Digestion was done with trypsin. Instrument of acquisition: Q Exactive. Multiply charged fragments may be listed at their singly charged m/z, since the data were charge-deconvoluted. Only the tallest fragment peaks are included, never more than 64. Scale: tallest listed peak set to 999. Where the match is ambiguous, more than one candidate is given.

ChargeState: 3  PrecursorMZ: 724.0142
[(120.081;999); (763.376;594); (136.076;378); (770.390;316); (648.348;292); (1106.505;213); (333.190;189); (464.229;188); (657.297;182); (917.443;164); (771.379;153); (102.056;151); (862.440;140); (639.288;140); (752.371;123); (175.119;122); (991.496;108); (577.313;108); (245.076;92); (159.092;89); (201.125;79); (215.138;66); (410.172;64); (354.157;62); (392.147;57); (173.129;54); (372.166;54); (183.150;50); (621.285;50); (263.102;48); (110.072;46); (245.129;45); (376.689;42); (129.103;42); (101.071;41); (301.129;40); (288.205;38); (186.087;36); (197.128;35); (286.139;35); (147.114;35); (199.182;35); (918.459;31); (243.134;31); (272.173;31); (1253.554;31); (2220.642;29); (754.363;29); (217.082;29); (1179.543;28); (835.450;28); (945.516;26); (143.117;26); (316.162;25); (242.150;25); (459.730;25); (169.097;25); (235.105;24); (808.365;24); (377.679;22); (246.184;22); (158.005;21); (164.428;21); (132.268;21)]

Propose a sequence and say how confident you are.
* HYAPSTIFFDEVDALMSAR [0.99]

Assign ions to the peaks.
  102.056 imm(E)
  110.072 imm(H)
  120.081 imm(F)
  136.076 imm(Y)
  169.097 internal-AP
  175.119 y1
  197.128 internal-TI-H2O
  215.138 internal-TI
  217.082 internal-DE-CO
  245.076 internal-DE
  263.102 internal-FD
  286.139 internal-PST
  301.129 b2
  316.162 y3-NH3
  333.190 y3
  354.157 b3-H2O
  372.166 b3
  376.689 b7-H2O++
  392.147 internal-FDE
  410.172 internal-FFD
  464.229 y4
  577.313 y5
  639.288 b6-H2O
  648.348 y6
  657.297 b6
  752.371 b7-H2O
  763.376 y7
  770.390 b7
  862.440 y8
  917.443 b8
  991.496 y9
  1106.505 y10
  1179.543 b10

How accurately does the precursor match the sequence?
From the calculated m/z, 724.0140, an error of +0.3 ppm follows.